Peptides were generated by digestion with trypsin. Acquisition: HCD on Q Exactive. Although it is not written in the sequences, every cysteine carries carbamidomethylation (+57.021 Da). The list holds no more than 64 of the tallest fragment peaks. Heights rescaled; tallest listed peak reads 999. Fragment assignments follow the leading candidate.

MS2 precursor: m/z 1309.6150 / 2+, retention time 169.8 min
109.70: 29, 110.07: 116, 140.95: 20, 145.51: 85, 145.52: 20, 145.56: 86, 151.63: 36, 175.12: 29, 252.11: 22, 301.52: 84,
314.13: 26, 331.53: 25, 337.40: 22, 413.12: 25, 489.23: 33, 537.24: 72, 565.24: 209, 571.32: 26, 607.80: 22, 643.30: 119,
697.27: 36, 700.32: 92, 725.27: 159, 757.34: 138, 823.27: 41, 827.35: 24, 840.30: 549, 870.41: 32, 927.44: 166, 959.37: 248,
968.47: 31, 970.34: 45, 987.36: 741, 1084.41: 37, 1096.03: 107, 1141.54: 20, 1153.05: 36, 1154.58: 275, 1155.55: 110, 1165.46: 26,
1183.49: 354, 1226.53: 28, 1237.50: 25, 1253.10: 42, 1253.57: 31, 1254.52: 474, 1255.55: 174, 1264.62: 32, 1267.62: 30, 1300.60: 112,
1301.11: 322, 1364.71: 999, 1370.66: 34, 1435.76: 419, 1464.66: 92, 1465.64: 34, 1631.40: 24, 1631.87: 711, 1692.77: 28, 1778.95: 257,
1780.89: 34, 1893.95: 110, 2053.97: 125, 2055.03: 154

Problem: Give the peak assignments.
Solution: y1 +R = 175.12, y4 +GPC = 489.23, y6 +PG = 643.30, y7 +G = 700.32, y8 +G = 757.34, y10 +GL = 927.44, y13 +GGL = 1154.58, y15 +PI = 1364.71, y16 +A = 1435.76, y18 +PV = 1631.87, y19 +F = 1778.95, y20 +D = 1893.95, y21 +C = 2053.97, y22++ +H = 1096.03, y23++ +N = 1153.05, y25++ +AE = 1253.10, b3 +(+42.01)-AAE = 314.13, b5 +NH = 565.24, b6 +C = 725.27, b7 +D = 840.30, b8 +F = 987.36, b9 +P = 1084.41, b10 +V = 1183.49, b11 +A = 1254.52, b13 +PI = 1464.66, b7-NH3 = 823.27, b8-NH3 = 970.34, b10-H2O = 1165.46, b11-NH3 = 1237.50, a5 = 537.24, a6 = 697.27, a8 = 959.37, a11 = 1226.53, prec-H2O++ = 1300.60, prec-NH3++ = 1301.11, NH internal = 252.11, HCD internal = 413.12, imm H = 110.07

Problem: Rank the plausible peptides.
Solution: (+42.01)-AAENHCDFPVAPIGGLGLGGPGGPCR
Confidence in the match: 99%

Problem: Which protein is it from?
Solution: Potassium channel tetramerization domain containing 5 (KCTD5, A0A8V0ZT21, Gallus gallus), residues 2 to 27.

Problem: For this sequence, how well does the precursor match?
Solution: The calculated value is m/z 1309.6156, and the resulting error is -0.4 ppm.

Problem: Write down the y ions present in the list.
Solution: y1, y4, y6, y7, y8, y10, y13, y15, y16, y18, y19, y20, y21, y22, y23 and y25.